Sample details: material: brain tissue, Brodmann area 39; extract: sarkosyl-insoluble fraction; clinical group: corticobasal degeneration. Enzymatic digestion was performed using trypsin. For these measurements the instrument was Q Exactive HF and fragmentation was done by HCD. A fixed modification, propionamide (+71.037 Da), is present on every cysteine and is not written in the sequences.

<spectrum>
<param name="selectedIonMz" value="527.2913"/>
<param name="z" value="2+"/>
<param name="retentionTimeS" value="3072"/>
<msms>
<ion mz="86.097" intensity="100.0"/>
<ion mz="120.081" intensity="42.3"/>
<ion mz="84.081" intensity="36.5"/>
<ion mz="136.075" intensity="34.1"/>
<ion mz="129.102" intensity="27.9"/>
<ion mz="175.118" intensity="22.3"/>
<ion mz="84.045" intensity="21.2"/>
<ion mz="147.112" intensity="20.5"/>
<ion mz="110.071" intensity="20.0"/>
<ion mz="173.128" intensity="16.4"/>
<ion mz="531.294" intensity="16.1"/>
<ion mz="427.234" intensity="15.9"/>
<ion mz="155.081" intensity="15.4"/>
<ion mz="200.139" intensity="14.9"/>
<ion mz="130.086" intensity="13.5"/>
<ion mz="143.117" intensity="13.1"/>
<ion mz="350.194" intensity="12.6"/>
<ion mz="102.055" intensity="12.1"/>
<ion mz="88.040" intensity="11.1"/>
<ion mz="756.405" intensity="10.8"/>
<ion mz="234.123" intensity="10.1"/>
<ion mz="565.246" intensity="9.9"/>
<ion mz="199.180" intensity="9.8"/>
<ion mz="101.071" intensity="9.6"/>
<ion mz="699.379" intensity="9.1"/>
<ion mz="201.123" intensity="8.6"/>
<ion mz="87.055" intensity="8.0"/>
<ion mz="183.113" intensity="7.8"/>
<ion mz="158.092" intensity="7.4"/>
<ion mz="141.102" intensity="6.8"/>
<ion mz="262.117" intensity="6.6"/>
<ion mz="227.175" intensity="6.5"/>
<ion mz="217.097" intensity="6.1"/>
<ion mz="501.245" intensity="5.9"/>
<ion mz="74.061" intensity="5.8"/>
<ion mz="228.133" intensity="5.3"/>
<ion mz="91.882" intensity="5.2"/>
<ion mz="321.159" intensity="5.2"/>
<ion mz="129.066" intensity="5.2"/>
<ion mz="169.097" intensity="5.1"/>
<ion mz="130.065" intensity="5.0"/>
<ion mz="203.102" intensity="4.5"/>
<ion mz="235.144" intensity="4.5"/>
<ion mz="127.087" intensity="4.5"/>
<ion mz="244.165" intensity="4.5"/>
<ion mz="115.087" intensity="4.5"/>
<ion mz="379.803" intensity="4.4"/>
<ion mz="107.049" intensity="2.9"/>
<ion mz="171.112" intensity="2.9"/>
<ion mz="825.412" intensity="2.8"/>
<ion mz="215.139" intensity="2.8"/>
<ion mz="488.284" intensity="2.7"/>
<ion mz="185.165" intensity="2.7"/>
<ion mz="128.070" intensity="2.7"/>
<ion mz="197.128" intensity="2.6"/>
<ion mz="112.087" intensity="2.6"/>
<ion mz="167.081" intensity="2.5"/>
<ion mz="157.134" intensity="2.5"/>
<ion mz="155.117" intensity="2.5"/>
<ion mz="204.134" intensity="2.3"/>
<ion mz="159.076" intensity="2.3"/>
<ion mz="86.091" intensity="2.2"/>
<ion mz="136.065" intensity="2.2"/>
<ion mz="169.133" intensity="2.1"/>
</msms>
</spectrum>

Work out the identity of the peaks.
y_1 147.112, y_4 531.294, y_6 699.379, y_6^2+ 350.194, y_7 756.405, y_8^2+ 427.234, b_2 201.123, y_1-H2O 129.102, y_1-NH3 130.086, b_2-H2O 183.113, a_2 173.128, imm(K-NH3) 84.081, imm(L/I) 86.097

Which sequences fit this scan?
1. SLPGPAPCLK (99%)

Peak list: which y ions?
y1, y4, y6, y7 and y8.

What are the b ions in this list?
b2.

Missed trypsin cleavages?
No missed cleavages.

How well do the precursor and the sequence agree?
That is an error of -0.8 ppm, since the calculated m/z is 527.2917.